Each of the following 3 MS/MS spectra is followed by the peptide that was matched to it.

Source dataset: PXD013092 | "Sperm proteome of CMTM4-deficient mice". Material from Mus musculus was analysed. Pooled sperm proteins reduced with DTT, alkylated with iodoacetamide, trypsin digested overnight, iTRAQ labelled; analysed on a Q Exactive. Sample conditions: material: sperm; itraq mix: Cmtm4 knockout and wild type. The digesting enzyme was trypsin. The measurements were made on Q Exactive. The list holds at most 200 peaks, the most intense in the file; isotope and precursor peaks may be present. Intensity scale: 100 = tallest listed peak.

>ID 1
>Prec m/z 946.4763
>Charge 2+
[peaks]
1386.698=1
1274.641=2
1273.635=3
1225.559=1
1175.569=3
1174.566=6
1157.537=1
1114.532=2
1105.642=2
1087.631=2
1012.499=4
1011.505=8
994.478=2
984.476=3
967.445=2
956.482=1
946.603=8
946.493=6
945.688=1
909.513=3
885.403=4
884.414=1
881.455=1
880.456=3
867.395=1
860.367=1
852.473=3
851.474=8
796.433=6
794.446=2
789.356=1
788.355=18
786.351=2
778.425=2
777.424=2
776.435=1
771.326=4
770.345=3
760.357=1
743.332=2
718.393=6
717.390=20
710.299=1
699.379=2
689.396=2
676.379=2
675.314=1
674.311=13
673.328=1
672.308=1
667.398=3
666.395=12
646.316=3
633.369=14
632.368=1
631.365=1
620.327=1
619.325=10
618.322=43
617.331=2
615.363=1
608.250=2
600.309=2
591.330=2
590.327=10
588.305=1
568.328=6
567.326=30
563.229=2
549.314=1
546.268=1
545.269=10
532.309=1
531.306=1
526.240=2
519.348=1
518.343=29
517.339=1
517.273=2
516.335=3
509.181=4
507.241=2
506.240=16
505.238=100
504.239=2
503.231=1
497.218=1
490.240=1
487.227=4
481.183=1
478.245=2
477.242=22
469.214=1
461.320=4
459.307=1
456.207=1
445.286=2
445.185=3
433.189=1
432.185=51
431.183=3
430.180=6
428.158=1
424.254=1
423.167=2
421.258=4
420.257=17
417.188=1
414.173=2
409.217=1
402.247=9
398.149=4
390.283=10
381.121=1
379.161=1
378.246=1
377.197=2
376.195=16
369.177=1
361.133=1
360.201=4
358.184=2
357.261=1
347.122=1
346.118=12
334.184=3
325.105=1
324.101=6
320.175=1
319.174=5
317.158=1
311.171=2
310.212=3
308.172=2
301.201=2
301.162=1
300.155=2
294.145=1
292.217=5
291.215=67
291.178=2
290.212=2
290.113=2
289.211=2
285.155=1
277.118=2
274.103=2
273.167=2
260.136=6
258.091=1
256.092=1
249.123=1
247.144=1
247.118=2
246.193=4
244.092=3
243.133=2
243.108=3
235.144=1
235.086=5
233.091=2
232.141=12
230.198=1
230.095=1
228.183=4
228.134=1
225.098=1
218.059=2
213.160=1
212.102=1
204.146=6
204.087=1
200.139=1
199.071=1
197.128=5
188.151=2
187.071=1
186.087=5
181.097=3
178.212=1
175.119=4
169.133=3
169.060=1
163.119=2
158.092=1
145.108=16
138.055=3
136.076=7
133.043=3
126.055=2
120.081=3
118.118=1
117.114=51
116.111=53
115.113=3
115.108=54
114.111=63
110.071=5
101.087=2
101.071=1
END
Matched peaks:
| m/z | ion |
|---|---|
| 291.215 | y1 |
| 420.257 | y2 |
| 567.326 | y3 |
| 666.395 | y4 |
| 794.446 | y5 |
| 851.474 | y6 |
| 1011.505 | y7 |
| 1174.566 | y8 |
| 1273.635 | y9 |
| 232.141 | b1 |
| 319.174 | b2 |
| 376.195 | b3 |
| 505.238 | b4 |
| 618.322 | b5 |
| 717.390 | b6 |
| 880.456 | b7 |
| 1225.559 | b10 |
| 402.247 | y2-H2O |
| 549.314 | y3-H2O |
| 776.435 | y5-H2O |
| 777.424 | y5-NH3 |
| 994.478 | y7-NH3 |
| 1157.537 | y8-NH3 |
| 301.162 | b2-H2O |
| 358.184 | b3-H2O |
| 487.227 | b4-H2O |
| 600.309 | b5-H2O |
| 699.379 | b6-H2O |
| 204.146 | a1 |
| 291.178 | a2 |
| 477.242 | a4 |
| 590.327 | a5 |
| 689.396 | a6 |
| 158.092 | int GQ-CO |
| 169.060 | int GE-H2O |
| 186.087 | int GQ |
| 187.071 | int GE |
| 200.139 | int QV-CO |
| 213.160 | int IV |
| 218.059 | int C[Carbamidomethyl]G |
| 228.134 | int QV |
| 243.133 | int EI |
| 247.144 | int VF |
| 249.123 | int FE-CO |
| 256.092 | int SGE-H2O |
| 274.103 | int SGE |
| 277.118 | int FE |
| 285.155 | int GQV |
| 300.155 | int GEI |
| 324.101 | int YC[Carbamidomethyl] |
| 346.118 | int C[Carbamidomethyl]GQ |
| 381.121 | int YC[Carbamidomethyl]G |
| 423.167 | int VYC[Carbamidomethyl] |
| 445.185 | int C[Carbamidomethyl]GQV |
| 509.181 | int YC[Carbamidomethyl]GQ |
| 101.071 | immonium Q |
| 120.081 | immonium F |
| 133.043 | immonium C(cam) |
| 136.076 | immonium Y |
| 145.108 | tag ion |
| 114.111 | reporter ion |
| 115.108 | reporter ion |
| 115.113 | reporter ion |
| 116.111 | reporter ion |
| 117.114 | reporter ion |
| 118.118 | reporter ion+i |
| 292.217 | y1+i |
| 320.175 | b2+i |
| 325.105 | int YC[Carbamidomethyl]+i |
| 347.122 | int C[Carbamidomethyl]GQ+i |
| 377.197 | b3+i |
| 421.258 | y2+i |
| 478.245 | a4+i |
| 506.240 | b4+i |
| 507.241 | b4+2i |
| 568.328 | y3+i |
| 591.330 | a5+i |
| 619.325 | b5+i |
| 620.327 | b5+2i |
| 667.398 | y4+i |
| 718.393 | b6+i |
| 778.425 | y5-NH3+i |
| 852.473 | y6+i |
| 881.455 | b7+i |
| 1175.569 | y8+i |
| 1274.641 | y9+i |
Hits:
- [iTRAQ4plex]-SSGEIVYC[Carbamidomethyl]GQVFEK[iTRAQ4plex] selected as M+1 (0.99)
PTMs: an iTRAQ 4-plex tag on the N-terminus, carbamidomethylation on C8 and an iTRAQ 4-plex tag on K14
Taxon: Mus musculus

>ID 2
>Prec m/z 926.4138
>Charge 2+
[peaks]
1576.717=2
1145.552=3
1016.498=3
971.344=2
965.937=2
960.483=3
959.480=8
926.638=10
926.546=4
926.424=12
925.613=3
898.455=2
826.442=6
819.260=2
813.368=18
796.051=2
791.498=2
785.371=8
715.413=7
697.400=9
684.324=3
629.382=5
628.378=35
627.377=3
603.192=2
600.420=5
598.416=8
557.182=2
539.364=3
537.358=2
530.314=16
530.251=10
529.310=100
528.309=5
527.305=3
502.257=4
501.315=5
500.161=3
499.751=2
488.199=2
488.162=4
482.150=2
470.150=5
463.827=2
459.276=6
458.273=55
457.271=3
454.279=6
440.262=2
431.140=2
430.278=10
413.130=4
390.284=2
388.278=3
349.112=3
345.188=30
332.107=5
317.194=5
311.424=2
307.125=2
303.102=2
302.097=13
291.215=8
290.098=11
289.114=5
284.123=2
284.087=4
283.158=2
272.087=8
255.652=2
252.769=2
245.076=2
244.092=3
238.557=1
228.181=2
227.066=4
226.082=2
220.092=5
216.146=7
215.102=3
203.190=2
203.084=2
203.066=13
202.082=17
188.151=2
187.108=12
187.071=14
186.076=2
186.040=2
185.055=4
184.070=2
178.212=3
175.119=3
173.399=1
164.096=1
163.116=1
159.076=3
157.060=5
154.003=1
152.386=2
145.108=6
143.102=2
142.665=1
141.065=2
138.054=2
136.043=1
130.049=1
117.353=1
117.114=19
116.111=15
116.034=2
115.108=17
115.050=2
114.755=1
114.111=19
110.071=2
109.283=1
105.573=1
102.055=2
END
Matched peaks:
| m/z | ion |
|---|---|
| 220.092 | y2 |
| 307.125 | y3 |
| 216.146 | b1 |
| 345.188 | b2 |
| 458.273 | b3 |
| 529.310 | b4 |
| 628.378 | b5 |
| 715.413 | b6 |
| 959.480 | b8 |
| 1016.498 | b9 |
| 1145.552 | b10 |
| 202.082 | y2-H2O |
| 203.066 | y2-NH3 |
| 289.114 | y3-H2O |
| 290.098 | y3-NH3 |
| 440.262 | b3-H2O |
| 697.400 | b6-H2O |
| 826.442 | b7-H2O |
| 188.151 | a1 |
| 317.194 | a2 |
| 430.278 | a3 |
| 501.315 | a4 |
| 159.076 | int GE-CO |
| 187.071 | int GE |
| 187.108 | int VS |
| 215.102 | int DV |
| 226.082 | int GEG-H2O |
| 227.066 | int ED-H2O |
| 244.092 | int GEG |
| 245.076 | int ED |
| 284.087 | int EDG-H2O |
| 302.097 | int EDG |
| 332.107 | int SED |
| 431.140 | int EDGE |
| 102.055 | immonium E |
| 145.108 | tag ion |
| 114.111 | reporter ion |
| 115.108 | reporter ion |
| 116.111 | reporter ion |
| 117.114 | reporter ion |
| 203.084 | y2-H2O+i |
| 303.102 | int EDG+i |
| 459.276 | b3+i |
| 530.314 | b4+i |
| 629.382 | b5+i |
| 960.483 | b8+i |
Hits:
- [iTRAQ4plex]-AELAVSEDGEGEDVSNS (0.99)
PTMs: an iTRAQ 4-plex tag on the N-terminus
Taxon: Mus musculus

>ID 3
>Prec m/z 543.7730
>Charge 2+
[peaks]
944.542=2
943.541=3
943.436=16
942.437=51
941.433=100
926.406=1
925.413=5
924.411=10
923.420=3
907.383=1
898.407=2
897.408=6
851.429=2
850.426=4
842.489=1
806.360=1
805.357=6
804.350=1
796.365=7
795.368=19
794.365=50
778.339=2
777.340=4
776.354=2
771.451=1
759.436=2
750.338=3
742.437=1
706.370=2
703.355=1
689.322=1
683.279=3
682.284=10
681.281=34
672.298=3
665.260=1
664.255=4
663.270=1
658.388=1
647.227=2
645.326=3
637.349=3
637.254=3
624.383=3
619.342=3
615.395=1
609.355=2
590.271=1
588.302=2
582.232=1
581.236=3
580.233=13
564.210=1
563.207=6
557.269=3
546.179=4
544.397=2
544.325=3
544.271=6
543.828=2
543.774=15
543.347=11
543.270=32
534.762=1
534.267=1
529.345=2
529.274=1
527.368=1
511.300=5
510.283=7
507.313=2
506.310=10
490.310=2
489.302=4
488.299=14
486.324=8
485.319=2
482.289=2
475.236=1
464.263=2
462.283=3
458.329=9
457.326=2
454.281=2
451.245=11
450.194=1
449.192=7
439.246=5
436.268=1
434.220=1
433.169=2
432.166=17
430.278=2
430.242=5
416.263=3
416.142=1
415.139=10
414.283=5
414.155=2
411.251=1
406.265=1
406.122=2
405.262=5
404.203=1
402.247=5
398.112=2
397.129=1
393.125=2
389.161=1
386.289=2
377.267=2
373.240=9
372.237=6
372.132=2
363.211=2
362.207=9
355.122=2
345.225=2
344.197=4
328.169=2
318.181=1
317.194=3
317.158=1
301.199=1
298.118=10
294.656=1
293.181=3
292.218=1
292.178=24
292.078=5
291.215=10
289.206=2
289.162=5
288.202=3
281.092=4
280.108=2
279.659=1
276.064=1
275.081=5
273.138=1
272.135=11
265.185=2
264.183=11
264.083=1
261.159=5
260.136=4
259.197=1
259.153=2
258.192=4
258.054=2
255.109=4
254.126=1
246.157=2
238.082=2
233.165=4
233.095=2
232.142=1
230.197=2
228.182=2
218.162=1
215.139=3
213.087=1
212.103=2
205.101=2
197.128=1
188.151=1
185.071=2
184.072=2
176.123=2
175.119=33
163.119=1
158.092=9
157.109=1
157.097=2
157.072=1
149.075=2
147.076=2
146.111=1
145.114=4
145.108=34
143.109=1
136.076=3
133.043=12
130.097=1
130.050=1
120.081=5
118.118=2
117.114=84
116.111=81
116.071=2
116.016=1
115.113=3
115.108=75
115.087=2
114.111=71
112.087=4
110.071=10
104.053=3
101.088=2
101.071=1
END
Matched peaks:
| m/z | ion |
|---|---|
| 175.119 | y1 |
| 289.162 | y2 |
| 449.192 | y3 |
| 580.233 | y4 |
| 681.281 | y5 |
| 794.365 | y6 |
| 292.178 | b1 |
| 405.262 | b2 |
| 506.310 | b3 |
| 637.349 | b4 |
| 157.109 | y1-H2O |
| 158.092 | y1-NH3 |
| 272.135 | y2-NH3 |
| 432.166 | y3-NH3 |
| 563.207 | y4-NH3 |
| 663.270 | y5-H2O |
| 664.255 | y5-NH3 |
| 776.354 | y6-H2O |
| 777.340 | y6-NH3 |
| 488.299 | b3-H2O |
| 619.342 | b4-H2O |
| 264.183 | a1 |
| 377.267 | a2 |
| 609.355 | a4 |
| 534.267 | parent-H2O^2 |
| 534.762 | parent-NH3^2 |
| 543.270 | parent^2 |
| 393.125 | int TMC[Carbamidomethyl] |
| 406.122 | int MC[Carbamidomethyl]N |
| 104.053 | immonium M |
| 112.087 | immonium R-NH3 |
| 120.081 | immonium F |
| 133.043 | immonium C(cam) |
| 145.108 | tag ion |
| 114.111 | reporter ion |
| 115.108 | reporter ion |
| 115.113 | reporter ion |
| 116.111 | reporter ion |
| 117.114 | reporter ion |
| 118.118 | reporter ion+i |
| 146.111 | tag ion+i |
| 176.123 | y1+i |
| 265.185 | a1+i |
| 273.138 | y2-NH3+i |
| 293.181 | b1+i |
| 406.265 | b2+i |
| 433.169 | y3-NH3+i |
| 450.194 | y3+i |
| 489.302 | b3-H2O+i |
| 490.310 | b3-H2O+2i |
| 507.313 | b3+i |
| 543.774 | parent^2+i |
| 544.271 | parent^2+2i |
| 564.210 | y4-NH3+i |
| 581.236 | y4+i |
| 665.260 | y5-NH3+i |
| 682.284 | y5+i |
| 778.339 | y6-NH3+i |
| 795.368 | y6+i |
| 796.365 | y6+2i |
Hits:
- [iTRAQ4plex]-FLTMC[Carbamidomethyl]NR selected as M+1 (0.99)
PTMs: an iTRAQ 4-plex tag on the N-terminus and carbamidomethylation on C5
Taxon: Mus musculus